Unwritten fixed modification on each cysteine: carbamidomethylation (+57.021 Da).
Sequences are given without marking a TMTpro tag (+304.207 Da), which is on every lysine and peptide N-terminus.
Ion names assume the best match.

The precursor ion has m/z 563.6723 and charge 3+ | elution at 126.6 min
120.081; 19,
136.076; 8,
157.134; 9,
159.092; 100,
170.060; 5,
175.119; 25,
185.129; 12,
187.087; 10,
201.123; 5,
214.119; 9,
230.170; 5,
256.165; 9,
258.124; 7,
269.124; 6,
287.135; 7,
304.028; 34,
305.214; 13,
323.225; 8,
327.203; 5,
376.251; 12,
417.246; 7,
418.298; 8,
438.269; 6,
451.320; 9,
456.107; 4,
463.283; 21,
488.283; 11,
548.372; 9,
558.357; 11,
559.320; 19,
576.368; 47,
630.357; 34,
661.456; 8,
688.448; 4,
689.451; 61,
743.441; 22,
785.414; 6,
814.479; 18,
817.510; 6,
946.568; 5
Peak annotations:
175.119	y1
417.246	y3
488.283	y4
559.320	y5
630.357	y6
743.441	y7
814.479	y8
376.251	b1
463.283	b2
576.368	b3
689.451	b4
946.568	b6
287.135	y2-NH3
558.357	b3-H2O
548.372	a3
661.456	a4
157.134	int(AL-CO)
185.129	int(AL)
201.123	int(SL)
214.119	int(AAA)
256.165	int(ALA)
258.124	int(WA)
327.203	int(ALAA)
159.092	immonium W
305.214	whole tag
Rank 1: ASLLWALAAALER
Estimated probability: 99%
Other candidates: nothing close
Modifications: only the fixed ones | Formula: C72[13C]7H130N18[15N]2O20 | Calculated monoisotopic mass: 1687.9946 Da | From protein: Aldehyde dehydrogenase family 16 member A1 (Aldh16a1, Q3T1L0) | Residues: 589-601 | Order not shown by the fragments: L11-E12

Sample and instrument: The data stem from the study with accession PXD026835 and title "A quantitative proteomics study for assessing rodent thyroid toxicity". Sample from Rattus norvegicus. Sample details: strain: Wistar (RjHan:WI), male; material: liver; fraction: 1. Proteins were digested with trypsin. Instrument: Q Exactive HF; fragmentation: HCD.